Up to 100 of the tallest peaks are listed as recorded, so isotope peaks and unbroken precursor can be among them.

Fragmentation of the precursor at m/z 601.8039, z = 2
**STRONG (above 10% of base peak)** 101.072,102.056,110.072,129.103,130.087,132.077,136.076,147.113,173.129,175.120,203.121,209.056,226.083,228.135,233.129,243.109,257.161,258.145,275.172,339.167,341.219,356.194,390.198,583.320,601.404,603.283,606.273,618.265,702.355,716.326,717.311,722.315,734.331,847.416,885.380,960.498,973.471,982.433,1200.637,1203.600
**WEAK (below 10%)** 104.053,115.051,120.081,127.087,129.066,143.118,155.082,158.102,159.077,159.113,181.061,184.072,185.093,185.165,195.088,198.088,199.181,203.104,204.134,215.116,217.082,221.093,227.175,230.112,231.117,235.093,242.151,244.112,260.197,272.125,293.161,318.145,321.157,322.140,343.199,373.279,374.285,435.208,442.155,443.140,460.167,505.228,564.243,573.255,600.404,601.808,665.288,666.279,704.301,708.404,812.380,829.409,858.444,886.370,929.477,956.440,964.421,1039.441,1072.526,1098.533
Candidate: NQLLQTDDQK - 99%
Modifications: none
Chemical formula: C49H83N15O20
Monoisotopic mass: 1201.5939 Da
Precursor error: -0.5 ppm
Matched intensity: 43%
Source protein: PBP1-interacting protein LSM12 (LSM12, Q38E83)
Protein's organism: Trypanosoma brucei
Precursor neutral mass: 1201.593 Da
Residues whose order the peaks leave open: N1-Q2
Fragment ions: immonium Q 101.072, y1-H2O+ 129.103, y1-NH3+ 130.087, y1+ 147.113, a2+ 215.116, b2-NH3+ 226.083, b2+ 243.109, b2+ isotope 244.112, y2-H2O+ 257.161, y2-NH3+ 258.145, y2+ 275.172, b3-NH3+ 339.167, internal LQT 343.199, b3+ 356.194, y3+ 390.198, internal QTDD 460.167, y4+ 505.228, precursor++ 601.808, y5+ 606.273, y6-H2O+ 716.326, y6-NH3+ 717.311, y6+ 734.331, y7-H2O+ 829.409, y7+ 847.416, y8+ 960.498

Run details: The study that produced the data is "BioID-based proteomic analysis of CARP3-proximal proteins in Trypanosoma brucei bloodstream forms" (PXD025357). Species of origin: Trypanosoma brucei. The sample: material: cells; time: bloodstream form. Protein digestion was performed with trypsin. The mass spectrometer used for acquisition was Q Exactive. Peaks come from MaxQuant's processed lists, in which most multiply charged fragments are given as 1+.